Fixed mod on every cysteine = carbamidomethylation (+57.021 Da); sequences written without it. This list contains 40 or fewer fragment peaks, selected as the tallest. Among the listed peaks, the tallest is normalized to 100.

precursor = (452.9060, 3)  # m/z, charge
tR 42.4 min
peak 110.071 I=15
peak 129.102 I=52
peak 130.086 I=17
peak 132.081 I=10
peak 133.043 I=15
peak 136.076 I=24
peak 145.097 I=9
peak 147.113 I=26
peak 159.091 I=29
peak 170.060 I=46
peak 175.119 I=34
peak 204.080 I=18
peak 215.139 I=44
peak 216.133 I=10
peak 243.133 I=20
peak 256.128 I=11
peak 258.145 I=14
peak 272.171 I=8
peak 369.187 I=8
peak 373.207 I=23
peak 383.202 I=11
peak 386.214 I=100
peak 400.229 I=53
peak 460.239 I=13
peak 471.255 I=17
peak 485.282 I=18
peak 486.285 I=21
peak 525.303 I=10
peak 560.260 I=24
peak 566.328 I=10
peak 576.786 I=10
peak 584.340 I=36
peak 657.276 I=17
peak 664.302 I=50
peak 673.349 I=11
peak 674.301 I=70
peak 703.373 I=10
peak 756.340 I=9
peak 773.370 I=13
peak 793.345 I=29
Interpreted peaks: 175.12 [y1 +R]; 400.23 [y3 +PQ]; 560.26 [y4 +C]; 674.30 [y5 +N]; 773.37 [y6 +V]; 216.13 [b2 +SK]; 471.26 [b5 +SPA]; 584.34 [b6 +L]; 383.20 [y3-NH3]; 657.28 [y5-NH3]; 756.34 [y6-NH3]; 566.33 [b6-H2O]; 256.13 [int SPA]; 133.04 [C(cam) immonium]
Candidate: SKSPALVNCPQR
How sure: 0.98
Close rivals: none found
PTMs: only the fixed ones
Molecular formula: C56H97N19O18S
Precursor mass error: -1.3 ppm
Share of listed intensity explained: 34%
Bond coverage: 7 of 11
Measured neutral mass: 1355.696 Da
Order taken from the database: S1-K2, S3-A5, P10-Q11

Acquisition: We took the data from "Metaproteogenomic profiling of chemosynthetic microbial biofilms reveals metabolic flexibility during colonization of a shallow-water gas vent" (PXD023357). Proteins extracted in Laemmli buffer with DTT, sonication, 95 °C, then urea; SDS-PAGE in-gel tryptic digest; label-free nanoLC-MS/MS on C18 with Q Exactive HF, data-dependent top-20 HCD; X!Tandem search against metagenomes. Sample conditions: organism: microbial mat metagenome (Epsilon- and Gammaproteobacteria); material: filamentous microbial biofilm; setting: shallow-water marine gas vent, about 3 m depth; extract: total protein, Laemmli buffer and urea, in-gel trypsin digest; method: label-free nanoLC-MS/MS, C18, Q Exactive HF, data-dependent acquisition. Proteins were cut into peptides with trypsin.